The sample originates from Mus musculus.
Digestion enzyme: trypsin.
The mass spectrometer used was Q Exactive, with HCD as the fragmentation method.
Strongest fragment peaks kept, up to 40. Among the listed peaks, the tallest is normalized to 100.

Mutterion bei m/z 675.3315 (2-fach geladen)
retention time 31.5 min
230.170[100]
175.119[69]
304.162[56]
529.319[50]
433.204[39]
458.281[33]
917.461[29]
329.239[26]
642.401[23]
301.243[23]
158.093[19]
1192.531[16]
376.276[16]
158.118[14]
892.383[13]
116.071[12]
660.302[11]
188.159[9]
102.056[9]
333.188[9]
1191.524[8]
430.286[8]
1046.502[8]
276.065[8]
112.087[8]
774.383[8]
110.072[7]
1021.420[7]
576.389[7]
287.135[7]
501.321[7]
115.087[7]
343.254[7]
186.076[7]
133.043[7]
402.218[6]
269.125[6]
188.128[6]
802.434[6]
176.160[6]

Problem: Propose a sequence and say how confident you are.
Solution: [TMT6plex]-VEALC[Carbamidomethyl]DEER
ID confidence: 99%

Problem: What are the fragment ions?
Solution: 175.119 y1 | 304.162 y2 | 433.204 y3 | 892.383 y7 | 1021.420 y8 | 329.239 b1 | 458.281 b2 | 529.319 b3 | 642.401 b4 | 802.434 b5 | 917.461 b6 | 1046.502 b7 | 158.093 y1-17 | 287.135 y2-17 | 301.243 a1 | 430.286 a2 | 501.321 a3 | 276.065 C[Carbamidomethyl]D internal | 102.056 E immonium | 112.087 R-17 immonium | 133.043 C(cam) immonium | 230.170 tag ion

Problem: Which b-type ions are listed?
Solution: b1, b2, b3, b4, b5, b6 and b7.

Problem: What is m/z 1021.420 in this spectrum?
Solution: The ion y8 accounts for m/z 1021.420: the last 8 residues (EALCDEER), charge 1+.

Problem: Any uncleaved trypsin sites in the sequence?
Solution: It has none.

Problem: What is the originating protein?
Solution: Splicing factor, suppressor of white-apricot homolog (Sfswap, Q3USH5), residues 106 to 114.